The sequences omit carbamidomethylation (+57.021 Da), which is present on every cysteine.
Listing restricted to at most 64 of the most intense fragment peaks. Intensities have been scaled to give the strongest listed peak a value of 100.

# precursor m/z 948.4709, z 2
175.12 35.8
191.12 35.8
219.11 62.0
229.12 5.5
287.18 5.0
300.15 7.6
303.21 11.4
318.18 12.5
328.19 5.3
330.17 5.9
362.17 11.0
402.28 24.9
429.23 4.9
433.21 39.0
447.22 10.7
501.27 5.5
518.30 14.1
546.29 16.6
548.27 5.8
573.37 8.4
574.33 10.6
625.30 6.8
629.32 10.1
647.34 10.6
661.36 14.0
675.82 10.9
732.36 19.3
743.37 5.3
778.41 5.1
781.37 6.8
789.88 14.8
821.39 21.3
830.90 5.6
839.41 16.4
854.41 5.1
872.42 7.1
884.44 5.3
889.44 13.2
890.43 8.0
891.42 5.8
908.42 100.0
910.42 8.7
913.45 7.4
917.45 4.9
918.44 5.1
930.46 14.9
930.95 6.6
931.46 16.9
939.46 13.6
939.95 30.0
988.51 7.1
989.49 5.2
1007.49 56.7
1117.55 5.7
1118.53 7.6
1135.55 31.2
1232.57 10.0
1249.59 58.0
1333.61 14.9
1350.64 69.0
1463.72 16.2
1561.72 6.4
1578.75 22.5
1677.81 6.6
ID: AFVDLTNQVSCSGDVKR, 0.99
Modifications: only the fixed ones | Elemental formula: C79H130N24O28S | Calculated monoisotopic mass: 1894.9207 Da | Mass error: +3.4 ppm | Explained intensity: 87% | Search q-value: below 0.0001 | Neutral mass: 1894.927 Da
Fragment annotation: 175.12 [y1], 191.12 [a2], 219.11 [b2], 229.12 [internal-DL], 303.21 [y2], 318.18 [b3], 328.19 [internal-VDL], 330.17 [internal-DLT], 362.17 [internal-FVD], 402.28 [y3], 433.21 [b4], 518.30 [a5], 546.29 [b5], 574.33 [y5], 625.30 [y11++], 629.32 [b6-H2O], 647.34 [b6], 661.36 [y6], 675.82 [y12++], 732.36 [y13++], 743.37 [b7-H2O], 781.37 [y14-NH3++], 789.88 [y14++], 821.39 [y7], 830.90 [y15-NH3++], 839.41 [y15++], 872.42 [b8-NH3], 889.44 [b8], 908.42 [y8], 939.46 [precursor-H2O++], 939.95 [precursor-NH3++], 988.51 [b9], 989.49 [y9-H2O], 1007.49 [y9], 1117.55 [y10-H2O], 1118.53 [y10-NH3], 1135.55 [y10], 1232.57 [y11-NH3], 1249.59 [y11], 1333.61 [y12-NH3], 1350.64 [y12], 1463.72 [y13], 1561.72 [y14-NH3], 1578.75 [y14], 1677.81 [y15]

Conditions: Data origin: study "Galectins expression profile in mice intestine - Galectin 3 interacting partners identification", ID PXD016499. Sample organism: Mus musculus. Sample conditions: strain: C57BL/6; material: jejunum enterocytes. Digestion protease: trypsin. The peptide ions were fragmented by HCD.